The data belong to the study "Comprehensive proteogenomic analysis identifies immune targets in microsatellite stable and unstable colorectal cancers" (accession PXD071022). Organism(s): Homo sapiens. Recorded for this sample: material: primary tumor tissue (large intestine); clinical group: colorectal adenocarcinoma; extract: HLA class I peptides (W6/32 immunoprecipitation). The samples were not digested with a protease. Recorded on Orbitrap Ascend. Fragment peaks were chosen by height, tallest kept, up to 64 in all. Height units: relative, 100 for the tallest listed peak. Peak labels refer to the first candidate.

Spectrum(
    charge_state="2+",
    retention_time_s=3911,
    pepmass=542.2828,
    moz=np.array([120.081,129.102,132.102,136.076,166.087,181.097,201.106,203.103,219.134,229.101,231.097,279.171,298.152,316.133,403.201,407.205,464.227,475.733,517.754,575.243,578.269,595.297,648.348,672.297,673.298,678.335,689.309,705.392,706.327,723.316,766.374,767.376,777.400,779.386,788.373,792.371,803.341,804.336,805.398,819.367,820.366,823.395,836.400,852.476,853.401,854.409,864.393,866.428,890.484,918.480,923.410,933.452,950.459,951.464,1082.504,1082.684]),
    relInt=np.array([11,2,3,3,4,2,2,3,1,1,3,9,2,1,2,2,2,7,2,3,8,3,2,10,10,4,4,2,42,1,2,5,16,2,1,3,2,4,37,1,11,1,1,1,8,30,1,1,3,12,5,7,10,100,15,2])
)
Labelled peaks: 166.09 -> y1 +F, 279.17 -> y2 +L, 407.21 -> b3 +RYS, 464.23 -> b4 +G, 578.27 -> b5 +N, 706.33 -> b6 +Q, 805.40 -> b7 +V, 403.20 -> b7++, 918.48 -> b8 +L, 788.37 -> b7-NH3, 678.34 -> a6, 777.40 -> a7, 890.48 -> a8, 120.08 -> Imm-F, 136.08 -> Imm-Y
Call: RYSGNQVLF - 99%
Chemical formula: C49H74N14O14; Mass error: +0.1 ppm; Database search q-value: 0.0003; Protein's organism: Homo sapiens; Order not fixed by the main ion series: R1-S3
Probably mixed in: MPSSREDFL [z=2] - 132.10 -> y1, 229.10 -> b2, 316.13 -> b3, 766.37 -> y6, 803.34 -> b7, 853.40 -> y7, 950.46 -> y8